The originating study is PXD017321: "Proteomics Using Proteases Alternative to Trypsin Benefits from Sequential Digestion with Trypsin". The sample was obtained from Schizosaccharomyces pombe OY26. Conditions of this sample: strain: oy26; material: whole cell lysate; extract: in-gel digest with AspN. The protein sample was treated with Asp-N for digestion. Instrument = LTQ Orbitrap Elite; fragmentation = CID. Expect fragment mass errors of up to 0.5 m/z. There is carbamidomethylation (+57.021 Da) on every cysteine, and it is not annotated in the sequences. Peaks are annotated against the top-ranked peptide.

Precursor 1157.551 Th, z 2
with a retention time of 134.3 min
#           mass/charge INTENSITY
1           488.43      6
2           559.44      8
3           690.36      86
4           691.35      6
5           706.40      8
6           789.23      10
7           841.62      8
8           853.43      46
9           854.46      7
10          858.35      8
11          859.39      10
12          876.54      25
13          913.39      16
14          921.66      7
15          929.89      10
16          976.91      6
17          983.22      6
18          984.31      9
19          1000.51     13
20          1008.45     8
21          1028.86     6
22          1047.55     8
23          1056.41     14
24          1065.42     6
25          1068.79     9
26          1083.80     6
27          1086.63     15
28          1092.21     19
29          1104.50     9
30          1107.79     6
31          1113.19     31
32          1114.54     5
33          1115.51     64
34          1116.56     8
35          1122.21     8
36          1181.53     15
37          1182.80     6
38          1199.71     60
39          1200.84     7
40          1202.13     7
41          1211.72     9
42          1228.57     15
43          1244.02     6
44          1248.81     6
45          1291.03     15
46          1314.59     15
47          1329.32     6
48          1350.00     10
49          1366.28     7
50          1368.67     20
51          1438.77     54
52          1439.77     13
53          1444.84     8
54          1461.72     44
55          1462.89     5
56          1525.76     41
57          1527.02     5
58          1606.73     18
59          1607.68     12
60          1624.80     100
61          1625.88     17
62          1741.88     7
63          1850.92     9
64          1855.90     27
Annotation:
690.36 → y6
853.43 → y7 +Y
1000.51 → y8 +F
1115.51 → y9 +D
1228.57 → y10 +I
1438.77 → y12 +PI
1525.76 → y13 +S
1741.88 → y15 +SE
1855.90 → y16 +N
789.23 → b7
876.54 → b8 +S
1086.63 → b10 +PI
1199.71 → b11 +I
1314.59 → b12 +D
1461.72 → b13 +F
1624.80 → b14 +Y
1850.92 → b16 +PE
858.35 → b8-H2O
859.39 → b8-NH3
1181.53 → b11-H2O
1606.73 → b14-H2O
691.35 → y6 M+1
854.46 → y7 M+1
1116.56 → y9 M+1
1200.84 → b11 M+1
1439.77 → y12 M+1
1462.89 → b13 M+1
1607.68 → b14-H2O M+1
1625.88 → b14 M+1
Matches:
#1 DLMVNSESPIIDFYPENFAL - confident
Chemical formula: C106H156N22O34S
Share of listed intensity explained: 70%
Backbone bonds with an ion: 10 of 19
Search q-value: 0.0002
From protein: 5'-3' exoribonuclease 1 (exo2, P40383)
Protein positions: 595-614
Species: Schizosaccharomyces pombe
Measured neutral mass: 2313.087 Da